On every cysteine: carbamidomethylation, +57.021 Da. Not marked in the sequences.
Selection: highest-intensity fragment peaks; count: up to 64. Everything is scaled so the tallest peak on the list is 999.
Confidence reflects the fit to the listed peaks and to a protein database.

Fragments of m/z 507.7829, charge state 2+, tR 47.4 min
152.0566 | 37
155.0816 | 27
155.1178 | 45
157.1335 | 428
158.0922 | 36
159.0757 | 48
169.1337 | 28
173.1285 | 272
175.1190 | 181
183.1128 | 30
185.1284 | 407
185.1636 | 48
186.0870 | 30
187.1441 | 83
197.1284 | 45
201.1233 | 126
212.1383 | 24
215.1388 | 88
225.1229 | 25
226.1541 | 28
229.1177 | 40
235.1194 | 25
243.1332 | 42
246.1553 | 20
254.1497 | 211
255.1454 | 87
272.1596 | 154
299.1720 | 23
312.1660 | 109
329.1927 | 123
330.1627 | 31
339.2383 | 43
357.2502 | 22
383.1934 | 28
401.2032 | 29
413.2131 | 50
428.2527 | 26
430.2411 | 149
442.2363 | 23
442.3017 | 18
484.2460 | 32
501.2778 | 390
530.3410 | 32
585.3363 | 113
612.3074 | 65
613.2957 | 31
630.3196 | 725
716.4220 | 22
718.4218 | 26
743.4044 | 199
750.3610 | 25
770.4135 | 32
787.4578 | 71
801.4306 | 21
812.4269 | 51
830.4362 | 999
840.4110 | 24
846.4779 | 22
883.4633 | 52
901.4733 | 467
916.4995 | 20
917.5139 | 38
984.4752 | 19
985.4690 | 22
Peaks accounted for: 175.1190 [y1 +R]; 329.1927 [y3 +GP]; 430.2411 [y4 +T]; 501.2778 [y5 +A]; 630.3196 [y6 +E]; 830.4362 [y8 +SI]; 901.4733 [y9 +A]; 185.1284 [b2 +IA]; 272.1596 [b3 +S]; 158.0922 [y1-NH3]; 255.1454 [y2-NH3]; 312.1660 [y3-NH3]; 413.2131 [y4-NH3]; 484.2460 [y5-NH3]; 612.3074 [y6-H2O]; 613.2957 [y6-NH3]; 812.4269 [y8-H2O]; 883.4633 [y9-H2O]; 442.2363 [y9-H2O 2+]; 254.1497 [b3-H2O]; 157.1335 [a2]; 155.0816 [internal GP]; 159.0757 [internal AS]; 173.1285 [internal SI-CO]; 183.1128 [internal SI-H2O]; 201.1233 [internal SI]; 215.1388 [internal IE-CO]; 225.1229 [internal IE-H2O]; 243.1332 [internal IE]; 401.2032 [internal ASIE]
Ranking:
* IASIEATGPR 0.99
Modifications: none
Molecular formula: C43H75N13O15
Theoretical neutral mass: 1013.5506 Da
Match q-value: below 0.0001
From protein: ABC transporter, periplasmic substrate-binding protein (SPO2066, Q5LRQ9)
Location: 164-173
Organism: Ruegeria pomeroyi
Neutral mass: 1013.551 Da

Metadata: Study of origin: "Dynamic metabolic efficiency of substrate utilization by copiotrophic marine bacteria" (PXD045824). The study's record names Alteromonas macleodii and Ruegeria pomeroyi DSS-3. Experimental condition: strain: DSS-3; material: cells; medium: glucose + acetate. Peptides were generated by digestion with trypsin. MS used: Orbitrap Fusion.